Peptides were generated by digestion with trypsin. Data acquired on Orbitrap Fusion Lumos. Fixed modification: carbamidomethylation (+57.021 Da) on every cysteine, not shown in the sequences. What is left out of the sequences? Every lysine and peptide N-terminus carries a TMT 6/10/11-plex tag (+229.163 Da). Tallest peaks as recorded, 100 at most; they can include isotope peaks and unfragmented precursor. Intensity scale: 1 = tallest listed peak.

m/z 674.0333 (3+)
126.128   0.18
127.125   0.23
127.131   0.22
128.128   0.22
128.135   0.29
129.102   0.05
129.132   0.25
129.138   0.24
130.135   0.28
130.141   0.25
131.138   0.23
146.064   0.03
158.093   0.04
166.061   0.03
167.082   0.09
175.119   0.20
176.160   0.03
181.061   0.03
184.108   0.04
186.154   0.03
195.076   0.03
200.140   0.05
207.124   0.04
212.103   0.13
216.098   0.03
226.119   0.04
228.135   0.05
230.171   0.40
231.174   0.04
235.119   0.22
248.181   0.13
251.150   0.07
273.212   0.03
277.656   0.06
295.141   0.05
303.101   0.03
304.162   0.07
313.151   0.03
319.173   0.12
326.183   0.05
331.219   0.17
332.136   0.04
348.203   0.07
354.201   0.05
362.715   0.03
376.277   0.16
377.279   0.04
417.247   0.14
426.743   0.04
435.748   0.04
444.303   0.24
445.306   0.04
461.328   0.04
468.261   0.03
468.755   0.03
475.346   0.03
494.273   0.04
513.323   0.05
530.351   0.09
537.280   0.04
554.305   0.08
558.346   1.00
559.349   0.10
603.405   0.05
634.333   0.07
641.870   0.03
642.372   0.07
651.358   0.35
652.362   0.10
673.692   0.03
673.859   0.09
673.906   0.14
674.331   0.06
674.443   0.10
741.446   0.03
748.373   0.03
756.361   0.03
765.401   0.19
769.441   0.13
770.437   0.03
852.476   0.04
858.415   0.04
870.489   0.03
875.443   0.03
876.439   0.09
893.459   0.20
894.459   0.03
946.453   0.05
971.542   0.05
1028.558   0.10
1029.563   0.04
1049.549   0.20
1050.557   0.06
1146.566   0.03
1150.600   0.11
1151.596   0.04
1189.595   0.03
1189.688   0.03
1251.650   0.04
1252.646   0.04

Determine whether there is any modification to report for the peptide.
Negative.

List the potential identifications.
TLNPNTTGVQNPHIER
Match probability: 99%
Other candidates: none in contention

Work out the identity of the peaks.
175.12 y1
304.16 y2
417.25 y3
554.31 y4
277.66 y4 2+
651.36 y5
326.18 y5 2+
765.40 y6
893.46 y7
1049.55 y9
1150.60 y10
1251.65 y11
331.22 b1
444.30 b2
558.35 b3
769.44 b5
870.49 b6
971.54 b7
1028.56 b8
158.09 y1-NH3
537.28 y4-NH3
634.33 y5-NH3
748.37 y6-NH3
875.44 y7-H2O
876.44 y7-NH3
852.48 b6-H2O
530.35 a3
741.45 a5
184.11 internal NP-CO
200.14 internal LN-CO
207.12 internal PH-CO
212.10 internal NP
216.10 internal NT
228.14 internal LN
235.12 internal PH
251.15 internal HI
295.14 internal PNT-H2O
313.15 internal PNT
348.20 internal PHI
230.17 whole tag
126.13 tag reporter
127.13 tag reporter
127.13 tag reporter
128.13 tag reporter
128.14 tag reporter
129.13 tag reporter
129.14 tag reporter
130.14 tag reporter
130.14 tag reporter
131.14 tag reporter
231.17 whole tag iso1
445.31 b2 iso1
559.35 b3 iso1
652.36 y5 iso1
894.46 y7 iso1
1029.56 b8 iso1
1050.56 y9 iso1
1151.60 y10 iso1
1252.65 y11 iso1

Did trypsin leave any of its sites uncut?
No.